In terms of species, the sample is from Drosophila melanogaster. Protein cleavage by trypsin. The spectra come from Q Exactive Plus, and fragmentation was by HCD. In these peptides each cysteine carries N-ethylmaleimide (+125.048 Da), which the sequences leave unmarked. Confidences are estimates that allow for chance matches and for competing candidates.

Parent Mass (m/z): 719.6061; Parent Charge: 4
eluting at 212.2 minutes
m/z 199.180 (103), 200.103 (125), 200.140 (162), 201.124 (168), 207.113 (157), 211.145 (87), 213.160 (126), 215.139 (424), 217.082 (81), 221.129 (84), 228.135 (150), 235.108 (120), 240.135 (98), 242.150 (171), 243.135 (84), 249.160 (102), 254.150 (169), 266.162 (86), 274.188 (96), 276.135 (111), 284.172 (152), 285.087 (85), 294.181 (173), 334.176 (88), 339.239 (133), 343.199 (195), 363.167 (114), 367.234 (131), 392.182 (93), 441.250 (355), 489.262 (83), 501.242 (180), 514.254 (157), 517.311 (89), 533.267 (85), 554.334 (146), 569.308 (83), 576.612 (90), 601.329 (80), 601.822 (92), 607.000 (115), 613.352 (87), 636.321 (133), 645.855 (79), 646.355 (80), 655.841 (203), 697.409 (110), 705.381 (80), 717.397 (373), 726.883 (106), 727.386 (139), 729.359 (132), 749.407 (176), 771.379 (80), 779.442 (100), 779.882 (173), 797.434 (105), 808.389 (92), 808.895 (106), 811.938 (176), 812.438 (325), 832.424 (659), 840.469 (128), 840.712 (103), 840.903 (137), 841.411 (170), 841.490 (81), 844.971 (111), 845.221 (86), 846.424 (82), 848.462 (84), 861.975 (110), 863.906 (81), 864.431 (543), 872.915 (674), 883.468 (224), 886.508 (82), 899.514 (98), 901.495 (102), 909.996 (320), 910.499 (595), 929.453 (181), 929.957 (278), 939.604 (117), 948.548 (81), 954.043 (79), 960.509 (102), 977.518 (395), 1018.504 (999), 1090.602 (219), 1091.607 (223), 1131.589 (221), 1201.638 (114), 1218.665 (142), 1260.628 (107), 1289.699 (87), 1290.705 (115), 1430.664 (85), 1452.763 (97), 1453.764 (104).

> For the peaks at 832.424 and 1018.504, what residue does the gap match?
The distance between the peaks is 186.080, which fits the residue mass of tryptophan (W), 186.079.

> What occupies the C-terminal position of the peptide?
Residue: lysine (K).

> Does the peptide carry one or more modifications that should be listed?
Yes, the peptide bears oxidation on M14.

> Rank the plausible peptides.
GEKPGPFGIKPSDM(ox)TGEIWDYIFFK
Estimated probability: 0.99
Lower-ranked matches: none found

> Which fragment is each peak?
221.13 → y3^2
294.18 → y2
339.24 → internal IKP
392.18 → internal DYI
441.25 → y3
501.24 → y7-17^2
554.33 → y4
569.31 → internal PGPFGI
655.84 → b13^2
717.40 → y5
729.36 → b14^2
779.88 → b15^2
808.39 → b16^2
808.90 → b16^2+i
832.42 → y6
863.91 → b17-18^2
872.92 → b17^2
883.47 → b9
929.45 → b18^2
929.96 → b18^2+i
1018.50 → y7
1090.60 → b11-18
1091.61 → b11-18+i
1131.59 → y8
1260.63 → y9

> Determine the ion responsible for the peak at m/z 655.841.
The peak at m/z 655.841 is b13^2: the first 13 residues (GEKPGPFGIKPSD), charge 2+.

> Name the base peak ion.
The m/z 1018.504 peak is y7, meaning the last 7 residues (WDYIFFK), charge 1+.

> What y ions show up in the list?
y2, y3, y4, y5, y6, y7, y8 and y9.

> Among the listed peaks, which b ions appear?
b9, b13, b14, b15, b16, b17 and b18.